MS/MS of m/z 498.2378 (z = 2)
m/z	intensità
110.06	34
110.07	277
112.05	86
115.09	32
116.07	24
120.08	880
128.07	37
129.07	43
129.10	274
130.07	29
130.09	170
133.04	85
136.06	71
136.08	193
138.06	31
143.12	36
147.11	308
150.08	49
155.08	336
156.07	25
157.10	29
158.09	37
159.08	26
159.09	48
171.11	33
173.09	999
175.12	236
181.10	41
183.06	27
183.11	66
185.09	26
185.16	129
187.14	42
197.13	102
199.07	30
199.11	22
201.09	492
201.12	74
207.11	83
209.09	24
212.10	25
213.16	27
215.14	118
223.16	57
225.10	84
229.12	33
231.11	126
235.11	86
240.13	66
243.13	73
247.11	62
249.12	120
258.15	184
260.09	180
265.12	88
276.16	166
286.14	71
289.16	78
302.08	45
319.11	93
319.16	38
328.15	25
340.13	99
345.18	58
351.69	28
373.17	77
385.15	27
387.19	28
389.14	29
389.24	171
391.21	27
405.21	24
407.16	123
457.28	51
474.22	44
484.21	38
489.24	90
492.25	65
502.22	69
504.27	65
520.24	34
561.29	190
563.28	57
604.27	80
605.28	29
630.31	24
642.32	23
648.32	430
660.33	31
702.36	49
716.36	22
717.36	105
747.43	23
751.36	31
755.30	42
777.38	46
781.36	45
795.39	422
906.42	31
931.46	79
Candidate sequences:
- AEFSGDLEK [99%]
Modifications: none
Theoretical neutral mass: 994.4607 Da
Mass error: +0.3 ppm
Intensity explained: 55%
Bonds covered: 7 of 8
Ions assigned: F immonium at 120.08, y1-18 at 129.10, y1-17 at 130.09, y1 at 147.11, a2 at 173.09, b2 at 201.09, int(FS-28) at 207.11, int(LE-28) at 215.14, int(FS) at 235.11, int(LE) at 243.13, y2-18 at 258.15, int(SGD) at 260.09, y2 at 276.16, int(GDL) at 286.14, int(SGDL) at 373.17, y3 at 389.24, int(FSGD) at 407.16, y4 at 504.27, y5 at 561.29, y6-18 at 630.31, y6 at 648.32, y7-18 at 777.38, y7 at 795.39, y8-18 at 906.42

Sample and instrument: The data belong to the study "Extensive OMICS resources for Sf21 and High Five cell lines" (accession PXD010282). The study covers Spodoptera frugiperda and Trichoplusia ni. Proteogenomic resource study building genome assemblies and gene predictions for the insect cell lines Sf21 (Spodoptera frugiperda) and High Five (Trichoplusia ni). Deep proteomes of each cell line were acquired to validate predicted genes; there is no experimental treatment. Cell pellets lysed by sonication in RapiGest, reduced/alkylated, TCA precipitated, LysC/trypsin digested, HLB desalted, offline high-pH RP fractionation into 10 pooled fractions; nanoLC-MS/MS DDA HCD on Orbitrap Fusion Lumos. Sample details: strain: Sf21; material: cells; extract: tryptic peptides, high pH reversed-phase prefractionated; method: MaxQuant Andromeda peak list, HCD FTMS. Proteins were subjected to digestion with trypsin. Note that fragments of known charge are reported as if singly charged.